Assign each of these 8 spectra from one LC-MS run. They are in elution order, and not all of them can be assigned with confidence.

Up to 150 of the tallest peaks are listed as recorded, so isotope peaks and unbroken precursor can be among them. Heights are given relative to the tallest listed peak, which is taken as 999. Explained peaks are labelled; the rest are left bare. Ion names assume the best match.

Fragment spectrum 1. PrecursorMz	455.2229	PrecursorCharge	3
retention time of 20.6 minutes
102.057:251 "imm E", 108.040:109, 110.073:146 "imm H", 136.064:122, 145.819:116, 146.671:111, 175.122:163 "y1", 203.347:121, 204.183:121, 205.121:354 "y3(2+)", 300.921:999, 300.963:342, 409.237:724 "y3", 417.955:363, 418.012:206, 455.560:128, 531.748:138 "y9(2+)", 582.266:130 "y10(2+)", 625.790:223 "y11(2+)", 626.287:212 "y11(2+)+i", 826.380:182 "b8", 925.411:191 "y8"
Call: LSTHSEGNEPHR, 0.99
Chemical formula: C55H86N20O21
Calculated monoisotopic mass: 1362.6276 Da
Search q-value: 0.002
Protein: RNA-binding protein KhpB (jag, A0AAW9K8E4)
Residues: 223-234
Measured neutral mass: 1362.647 Da

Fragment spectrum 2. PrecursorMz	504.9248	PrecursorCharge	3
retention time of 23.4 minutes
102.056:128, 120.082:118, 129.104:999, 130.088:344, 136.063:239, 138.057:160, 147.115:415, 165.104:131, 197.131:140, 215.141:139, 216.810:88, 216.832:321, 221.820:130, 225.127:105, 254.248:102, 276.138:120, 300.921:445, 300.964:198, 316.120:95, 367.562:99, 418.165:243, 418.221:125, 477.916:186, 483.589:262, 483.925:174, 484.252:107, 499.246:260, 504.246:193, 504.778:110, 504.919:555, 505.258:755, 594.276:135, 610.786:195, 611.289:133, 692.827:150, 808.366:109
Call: unidentified
Measured neutral mass: 1511.753 Da

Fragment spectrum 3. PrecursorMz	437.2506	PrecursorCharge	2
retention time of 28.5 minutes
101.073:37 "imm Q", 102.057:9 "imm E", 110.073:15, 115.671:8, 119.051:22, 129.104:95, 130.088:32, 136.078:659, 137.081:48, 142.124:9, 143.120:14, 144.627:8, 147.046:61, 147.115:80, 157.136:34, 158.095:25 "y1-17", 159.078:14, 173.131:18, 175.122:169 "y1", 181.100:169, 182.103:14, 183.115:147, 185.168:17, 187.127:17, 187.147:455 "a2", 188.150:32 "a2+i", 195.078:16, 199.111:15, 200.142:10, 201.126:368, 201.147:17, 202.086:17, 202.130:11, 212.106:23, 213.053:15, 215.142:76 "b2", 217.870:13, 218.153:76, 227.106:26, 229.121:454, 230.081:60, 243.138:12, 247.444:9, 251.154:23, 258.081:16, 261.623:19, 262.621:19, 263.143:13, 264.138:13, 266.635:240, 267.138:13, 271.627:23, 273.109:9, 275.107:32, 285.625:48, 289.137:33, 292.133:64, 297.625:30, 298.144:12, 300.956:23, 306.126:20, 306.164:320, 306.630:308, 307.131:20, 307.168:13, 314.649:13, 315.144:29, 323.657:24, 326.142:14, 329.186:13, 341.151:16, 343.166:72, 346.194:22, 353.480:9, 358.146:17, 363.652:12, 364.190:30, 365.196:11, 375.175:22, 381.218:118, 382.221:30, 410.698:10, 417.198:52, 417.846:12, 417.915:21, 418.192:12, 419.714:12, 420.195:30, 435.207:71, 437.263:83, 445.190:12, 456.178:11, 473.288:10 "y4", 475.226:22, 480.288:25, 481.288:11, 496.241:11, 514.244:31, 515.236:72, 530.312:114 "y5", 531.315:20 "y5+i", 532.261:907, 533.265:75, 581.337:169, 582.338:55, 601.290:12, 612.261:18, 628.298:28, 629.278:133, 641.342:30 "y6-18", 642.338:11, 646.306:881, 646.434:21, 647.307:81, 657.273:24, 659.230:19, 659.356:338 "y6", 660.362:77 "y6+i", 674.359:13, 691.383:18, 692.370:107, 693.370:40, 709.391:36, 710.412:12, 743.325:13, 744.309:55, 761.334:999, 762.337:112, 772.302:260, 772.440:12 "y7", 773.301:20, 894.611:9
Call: TIEGGQIR, 0.50
Measured neutral mass: 872.487 Da
Probable second peptide in the scan: IDNPEMR [z=2] - b2 (229.121), y2 (306.164), b3 (343.166), y3 (435.207), y4 (532.261), y5 (646.306), y6 (761.334)

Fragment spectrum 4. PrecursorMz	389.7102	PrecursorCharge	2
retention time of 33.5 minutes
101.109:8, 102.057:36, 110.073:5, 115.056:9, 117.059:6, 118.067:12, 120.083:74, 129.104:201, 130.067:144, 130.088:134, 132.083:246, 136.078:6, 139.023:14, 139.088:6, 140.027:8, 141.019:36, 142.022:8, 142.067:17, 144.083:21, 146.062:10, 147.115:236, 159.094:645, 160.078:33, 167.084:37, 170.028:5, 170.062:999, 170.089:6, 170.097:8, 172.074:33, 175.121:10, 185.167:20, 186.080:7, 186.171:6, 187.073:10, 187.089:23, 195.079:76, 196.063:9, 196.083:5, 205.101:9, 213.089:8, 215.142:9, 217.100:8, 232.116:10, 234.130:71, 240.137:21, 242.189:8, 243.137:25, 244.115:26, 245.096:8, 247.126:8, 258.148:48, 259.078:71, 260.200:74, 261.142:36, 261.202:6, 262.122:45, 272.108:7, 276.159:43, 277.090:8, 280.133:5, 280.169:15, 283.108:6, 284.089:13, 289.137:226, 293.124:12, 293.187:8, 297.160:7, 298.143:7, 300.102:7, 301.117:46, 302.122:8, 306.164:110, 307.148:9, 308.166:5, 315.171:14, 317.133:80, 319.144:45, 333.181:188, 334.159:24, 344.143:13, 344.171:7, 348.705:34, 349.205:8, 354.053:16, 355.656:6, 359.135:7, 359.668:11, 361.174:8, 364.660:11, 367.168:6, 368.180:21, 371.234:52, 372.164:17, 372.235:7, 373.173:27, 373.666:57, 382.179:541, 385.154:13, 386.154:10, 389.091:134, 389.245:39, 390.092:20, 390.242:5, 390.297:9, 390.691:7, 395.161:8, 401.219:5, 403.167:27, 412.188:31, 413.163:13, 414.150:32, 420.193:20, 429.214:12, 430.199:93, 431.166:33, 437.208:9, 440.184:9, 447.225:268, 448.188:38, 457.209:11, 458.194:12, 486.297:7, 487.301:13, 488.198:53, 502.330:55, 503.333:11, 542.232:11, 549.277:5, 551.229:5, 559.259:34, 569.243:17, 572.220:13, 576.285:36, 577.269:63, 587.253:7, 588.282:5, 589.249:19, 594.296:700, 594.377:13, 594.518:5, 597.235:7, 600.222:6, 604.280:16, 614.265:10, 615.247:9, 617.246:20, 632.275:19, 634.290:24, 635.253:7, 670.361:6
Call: unidentified
Measured neutral mass: 777.406 Da

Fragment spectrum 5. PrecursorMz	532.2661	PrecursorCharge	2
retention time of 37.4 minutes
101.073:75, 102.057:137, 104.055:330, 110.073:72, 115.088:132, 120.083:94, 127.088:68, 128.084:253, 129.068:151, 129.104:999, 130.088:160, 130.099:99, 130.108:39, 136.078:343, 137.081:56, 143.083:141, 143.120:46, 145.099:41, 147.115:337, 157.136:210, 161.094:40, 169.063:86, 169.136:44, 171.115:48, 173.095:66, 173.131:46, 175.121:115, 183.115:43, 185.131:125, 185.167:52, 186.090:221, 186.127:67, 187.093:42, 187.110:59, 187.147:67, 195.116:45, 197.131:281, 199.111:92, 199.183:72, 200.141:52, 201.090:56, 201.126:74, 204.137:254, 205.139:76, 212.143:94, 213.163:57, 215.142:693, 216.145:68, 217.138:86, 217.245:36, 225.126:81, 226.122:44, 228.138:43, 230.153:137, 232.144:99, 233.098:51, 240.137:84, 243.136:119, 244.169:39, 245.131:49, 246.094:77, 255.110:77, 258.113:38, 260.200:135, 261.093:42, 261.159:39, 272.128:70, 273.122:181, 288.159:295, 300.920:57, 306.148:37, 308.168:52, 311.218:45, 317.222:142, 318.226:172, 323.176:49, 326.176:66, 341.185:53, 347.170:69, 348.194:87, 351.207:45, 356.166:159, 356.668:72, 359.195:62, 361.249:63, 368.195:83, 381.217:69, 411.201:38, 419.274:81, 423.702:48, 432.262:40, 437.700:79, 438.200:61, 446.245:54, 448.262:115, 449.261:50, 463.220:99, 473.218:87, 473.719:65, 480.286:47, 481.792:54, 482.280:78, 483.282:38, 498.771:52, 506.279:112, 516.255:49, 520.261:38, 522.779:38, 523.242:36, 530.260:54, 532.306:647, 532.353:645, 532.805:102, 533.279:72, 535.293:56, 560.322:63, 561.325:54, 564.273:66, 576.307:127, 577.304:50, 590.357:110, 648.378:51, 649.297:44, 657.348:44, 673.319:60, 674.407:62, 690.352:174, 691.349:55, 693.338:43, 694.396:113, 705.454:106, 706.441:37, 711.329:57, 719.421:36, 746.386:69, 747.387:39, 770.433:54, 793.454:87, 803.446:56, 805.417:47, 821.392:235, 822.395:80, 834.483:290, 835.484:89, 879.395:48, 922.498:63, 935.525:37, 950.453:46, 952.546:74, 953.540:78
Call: no peptide assigned
Measured neutral mass: 1062.518 Da

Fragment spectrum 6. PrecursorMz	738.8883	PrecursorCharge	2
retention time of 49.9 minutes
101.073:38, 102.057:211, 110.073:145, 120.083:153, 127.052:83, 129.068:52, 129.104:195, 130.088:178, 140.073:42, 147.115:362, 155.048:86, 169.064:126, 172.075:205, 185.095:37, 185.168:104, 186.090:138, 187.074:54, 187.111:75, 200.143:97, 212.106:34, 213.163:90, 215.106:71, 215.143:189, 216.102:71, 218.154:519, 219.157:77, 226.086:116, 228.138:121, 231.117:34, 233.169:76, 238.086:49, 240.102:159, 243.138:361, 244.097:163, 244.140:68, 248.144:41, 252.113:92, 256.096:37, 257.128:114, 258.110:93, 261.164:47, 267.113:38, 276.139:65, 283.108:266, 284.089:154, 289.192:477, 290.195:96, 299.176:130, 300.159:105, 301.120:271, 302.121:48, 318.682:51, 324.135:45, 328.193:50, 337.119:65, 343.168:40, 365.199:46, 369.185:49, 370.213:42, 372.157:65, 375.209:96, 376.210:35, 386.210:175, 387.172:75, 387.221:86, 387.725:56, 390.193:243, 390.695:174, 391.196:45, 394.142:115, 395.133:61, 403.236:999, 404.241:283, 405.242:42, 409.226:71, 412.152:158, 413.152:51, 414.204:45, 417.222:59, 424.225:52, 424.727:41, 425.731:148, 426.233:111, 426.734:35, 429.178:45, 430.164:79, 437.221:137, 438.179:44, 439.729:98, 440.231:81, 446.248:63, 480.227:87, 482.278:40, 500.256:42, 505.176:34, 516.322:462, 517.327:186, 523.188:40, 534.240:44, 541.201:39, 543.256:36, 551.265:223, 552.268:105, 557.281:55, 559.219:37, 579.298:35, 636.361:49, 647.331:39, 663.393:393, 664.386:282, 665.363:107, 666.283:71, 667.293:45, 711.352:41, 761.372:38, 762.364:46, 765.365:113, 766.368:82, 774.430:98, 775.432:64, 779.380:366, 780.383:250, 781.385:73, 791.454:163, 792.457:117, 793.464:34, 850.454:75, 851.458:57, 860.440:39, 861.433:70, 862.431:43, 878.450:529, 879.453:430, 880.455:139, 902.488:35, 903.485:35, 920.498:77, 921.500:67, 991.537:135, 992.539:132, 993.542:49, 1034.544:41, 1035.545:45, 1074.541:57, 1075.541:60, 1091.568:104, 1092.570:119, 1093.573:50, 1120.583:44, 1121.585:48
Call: no reliable match
Measured neutral mass: 1475.762 Da

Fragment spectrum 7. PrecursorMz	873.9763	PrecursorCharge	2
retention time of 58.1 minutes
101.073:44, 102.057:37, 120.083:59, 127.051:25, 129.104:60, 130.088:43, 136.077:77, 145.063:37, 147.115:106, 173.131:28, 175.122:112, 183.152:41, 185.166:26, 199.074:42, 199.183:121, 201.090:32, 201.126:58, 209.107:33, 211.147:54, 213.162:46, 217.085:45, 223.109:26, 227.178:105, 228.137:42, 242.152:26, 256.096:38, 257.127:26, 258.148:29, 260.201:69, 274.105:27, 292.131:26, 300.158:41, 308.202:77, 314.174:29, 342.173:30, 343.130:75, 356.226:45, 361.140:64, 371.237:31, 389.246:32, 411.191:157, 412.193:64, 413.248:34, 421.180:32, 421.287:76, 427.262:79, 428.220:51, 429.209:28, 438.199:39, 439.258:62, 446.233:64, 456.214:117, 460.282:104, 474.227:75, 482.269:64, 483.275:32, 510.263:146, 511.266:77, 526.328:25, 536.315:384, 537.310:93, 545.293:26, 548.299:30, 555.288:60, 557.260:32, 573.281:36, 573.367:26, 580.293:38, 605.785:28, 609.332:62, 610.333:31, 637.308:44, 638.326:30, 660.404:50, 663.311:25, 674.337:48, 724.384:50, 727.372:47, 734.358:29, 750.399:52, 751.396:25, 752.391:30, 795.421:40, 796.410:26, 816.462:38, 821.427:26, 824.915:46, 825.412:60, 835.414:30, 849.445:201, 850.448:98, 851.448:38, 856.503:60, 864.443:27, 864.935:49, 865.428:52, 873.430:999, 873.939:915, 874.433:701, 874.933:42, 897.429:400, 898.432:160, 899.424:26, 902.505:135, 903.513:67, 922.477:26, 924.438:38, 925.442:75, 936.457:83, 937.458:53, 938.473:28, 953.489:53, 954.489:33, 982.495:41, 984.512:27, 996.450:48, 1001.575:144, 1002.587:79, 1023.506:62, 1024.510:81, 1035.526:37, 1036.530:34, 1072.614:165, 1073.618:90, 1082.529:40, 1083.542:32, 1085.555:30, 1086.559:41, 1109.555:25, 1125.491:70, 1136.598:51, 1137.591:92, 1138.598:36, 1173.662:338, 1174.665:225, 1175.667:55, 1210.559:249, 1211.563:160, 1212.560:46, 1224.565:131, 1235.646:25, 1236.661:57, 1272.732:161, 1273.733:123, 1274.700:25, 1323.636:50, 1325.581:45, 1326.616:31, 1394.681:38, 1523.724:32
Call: no reliable match
Measured neutral mass: 1745.938 Da

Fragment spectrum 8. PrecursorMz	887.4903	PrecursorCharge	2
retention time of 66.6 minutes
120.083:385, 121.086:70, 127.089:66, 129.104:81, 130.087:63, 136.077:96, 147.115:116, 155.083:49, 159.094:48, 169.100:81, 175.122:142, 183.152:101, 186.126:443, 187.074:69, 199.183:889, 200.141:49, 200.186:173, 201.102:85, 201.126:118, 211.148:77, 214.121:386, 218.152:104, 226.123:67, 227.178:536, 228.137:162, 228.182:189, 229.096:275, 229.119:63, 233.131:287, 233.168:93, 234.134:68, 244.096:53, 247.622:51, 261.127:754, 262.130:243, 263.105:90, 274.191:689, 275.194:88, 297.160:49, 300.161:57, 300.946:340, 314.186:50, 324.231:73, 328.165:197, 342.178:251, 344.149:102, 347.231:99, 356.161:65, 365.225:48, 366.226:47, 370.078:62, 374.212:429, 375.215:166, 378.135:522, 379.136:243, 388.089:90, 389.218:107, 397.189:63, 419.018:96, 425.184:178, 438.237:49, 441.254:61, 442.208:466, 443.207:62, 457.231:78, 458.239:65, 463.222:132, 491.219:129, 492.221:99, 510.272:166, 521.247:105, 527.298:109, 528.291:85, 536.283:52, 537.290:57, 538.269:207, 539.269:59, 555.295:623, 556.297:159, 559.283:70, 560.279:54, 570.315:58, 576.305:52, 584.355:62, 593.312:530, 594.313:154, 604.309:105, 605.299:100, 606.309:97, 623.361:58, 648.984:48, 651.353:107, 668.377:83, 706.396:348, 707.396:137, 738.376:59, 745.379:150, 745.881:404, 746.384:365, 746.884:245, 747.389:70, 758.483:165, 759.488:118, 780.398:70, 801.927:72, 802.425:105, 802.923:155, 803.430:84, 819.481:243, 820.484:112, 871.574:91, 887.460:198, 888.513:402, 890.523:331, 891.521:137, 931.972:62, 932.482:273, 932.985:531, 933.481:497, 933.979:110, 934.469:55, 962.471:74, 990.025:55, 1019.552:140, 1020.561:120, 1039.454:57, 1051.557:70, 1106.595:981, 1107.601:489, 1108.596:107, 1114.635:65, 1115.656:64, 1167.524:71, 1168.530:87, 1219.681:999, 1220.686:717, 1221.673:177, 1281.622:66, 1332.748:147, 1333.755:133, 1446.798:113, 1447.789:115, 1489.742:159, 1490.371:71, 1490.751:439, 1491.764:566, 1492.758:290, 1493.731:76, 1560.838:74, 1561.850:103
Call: no peptide assigned
Measured neutral mass: 1772.966 Da

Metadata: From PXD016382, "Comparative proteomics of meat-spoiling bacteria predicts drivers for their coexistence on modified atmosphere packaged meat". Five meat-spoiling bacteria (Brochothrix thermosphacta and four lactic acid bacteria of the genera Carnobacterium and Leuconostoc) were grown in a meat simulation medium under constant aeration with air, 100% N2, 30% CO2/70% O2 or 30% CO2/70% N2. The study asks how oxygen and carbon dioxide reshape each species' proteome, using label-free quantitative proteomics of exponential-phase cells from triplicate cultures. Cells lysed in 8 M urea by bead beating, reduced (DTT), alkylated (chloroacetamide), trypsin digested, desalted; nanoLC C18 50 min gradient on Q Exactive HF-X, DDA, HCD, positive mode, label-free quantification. Conditions of this sample: material: bacterial cells; medium: meat simulation medium; time: exponential growth phase. The enzyme used for digestion was trypsin. Acquisition: HCD on Q Exactive HF-X.